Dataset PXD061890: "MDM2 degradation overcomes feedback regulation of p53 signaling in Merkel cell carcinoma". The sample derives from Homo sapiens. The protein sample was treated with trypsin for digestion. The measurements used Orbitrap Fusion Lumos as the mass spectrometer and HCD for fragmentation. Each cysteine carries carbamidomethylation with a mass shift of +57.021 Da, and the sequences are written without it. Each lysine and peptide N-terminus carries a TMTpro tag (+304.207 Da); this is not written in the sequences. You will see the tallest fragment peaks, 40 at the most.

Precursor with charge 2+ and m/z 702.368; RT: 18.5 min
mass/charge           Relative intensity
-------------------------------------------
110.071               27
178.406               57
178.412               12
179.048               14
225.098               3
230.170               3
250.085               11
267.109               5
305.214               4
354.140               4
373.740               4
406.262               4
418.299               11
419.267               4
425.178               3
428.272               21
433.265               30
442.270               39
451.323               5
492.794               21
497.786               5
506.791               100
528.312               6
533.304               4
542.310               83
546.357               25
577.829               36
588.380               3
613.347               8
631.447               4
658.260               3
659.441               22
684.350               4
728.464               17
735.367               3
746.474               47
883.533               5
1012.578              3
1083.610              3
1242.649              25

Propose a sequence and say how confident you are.
LQISHEAAAC (confidence 99%)

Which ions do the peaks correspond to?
{"179.048": "y1", "250.085": "y2", "658.260": "y6", "418.299": "b1", "546.357": "b2", "659.441": "b3", "746.474": "b4", "883.533": "b5", "442.270": "b5++", "1012.578": "b6", "506.791": "b6++", "1083.610": "b7", "542.310": "b7++", "577.829": "b8++", "613.347": "b9++", "728.464": "b4-H2O", "433.265": "b5-H2O++", "497.786": "b6-H2O++", "533.304": "b7-H2O++", "631.447": "a3", "225.098": "int SH", "267.109": "int HE", "354.140": "int SHE", "425.178": "int SHEA", "110.071": "Imm-H", "305.214": "cleaved tag"}

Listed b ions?
b1, b2, b3, b4, b5, b6, b7, b8 and b9.

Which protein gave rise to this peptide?
ATP-dependent RNA helicase A (DHX9, Q08211), residues 1090 to 1099.

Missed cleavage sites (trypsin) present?
The peptide contains none.

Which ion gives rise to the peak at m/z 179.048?
Ion y1 is the peak at m/z 179.048: the last residue (C), charge 1+.